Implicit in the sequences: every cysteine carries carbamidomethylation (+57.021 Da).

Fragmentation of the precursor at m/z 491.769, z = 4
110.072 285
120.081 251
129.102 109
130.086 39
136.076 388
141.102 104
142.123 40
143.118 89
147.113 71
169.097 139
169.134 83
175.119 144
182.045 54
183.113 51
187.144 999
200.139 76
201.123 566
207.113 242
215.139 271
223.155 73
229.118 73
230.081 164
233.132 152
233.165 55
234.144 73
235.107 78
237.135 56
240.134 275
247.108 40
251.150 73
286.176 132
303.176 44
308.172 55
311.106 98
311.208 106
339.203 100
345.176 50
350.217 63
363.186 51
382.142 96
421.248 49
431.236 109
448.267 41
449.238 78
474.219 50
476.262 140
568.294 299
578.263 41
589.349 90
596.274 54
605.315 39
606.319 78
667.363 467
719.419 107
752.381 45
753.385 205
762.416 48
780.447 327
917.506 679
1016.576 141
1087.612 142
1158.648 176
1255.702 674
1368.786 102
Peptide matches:
* TLAYM[Oxidation]LPAAVHIVHQQR (confident, 99%)
Formula: C88H142N26O23S
Share of listed intensity explained: 72%
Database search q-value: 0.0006
Protein: RNA helicase (LOC118273842, A0A9R0ENI8)
Residues the ladder does not order: T1-L2
Fragment ions: 110.072 -> imm(H); 136.076 -> imm(Y); 141.102 -> internal PA-CO; 169.097 -> internal PA; 175.119 -> y(1); 187.144 -> a(2); 207.113 -> internal AY-CO; 215.139 -> b(2); 223.155 -> internal HI-CO; 235.107 -> internal AY; 237.135 -> internal VH; 240.134 -> internal PAA; 251.150 -> internal HI; 286.176 -> b(3); 303.176 -> y(2); 308.172 -> internal AVH; 311.106 -> internal YM[Oxidation]; 339.203 -> internal PAAV; 350.217 -> internal VHI; 382.142 -> internal AYM[Oxidation]; 431.236 -> y(3); 449.238 -> b(4); 476.262 -> internal PAAVH; 568.294 -> y(4); 578.263 -> b(5)-H2O; 589.349 -> internal PAAVHI; 596.274 -> b(5); 667.363 -> y(5); 780.447 -> y(6); 917.506 -> y(7); 1016.576 -> y(8); 1087.612 -> y(9); 1158.648 -> y(10); 1255.702 -> y(11); 1368.786 -> y(12)

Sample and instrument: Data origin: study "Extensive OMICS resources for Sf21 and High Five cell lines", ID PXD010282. Organisms in this study: Spodoptera frugiperda and Trichoplusia ni. Recorded for this sample: strain: Sf21; material: cells; extract: tryptic peptides, high pH reversed-phase prefractionated; method: MaxQuant Andromeda peak list, HCD FTMS. Digestion enzyme: trypsin. Charge deconvolution was applied to those fragments whose charge was readable.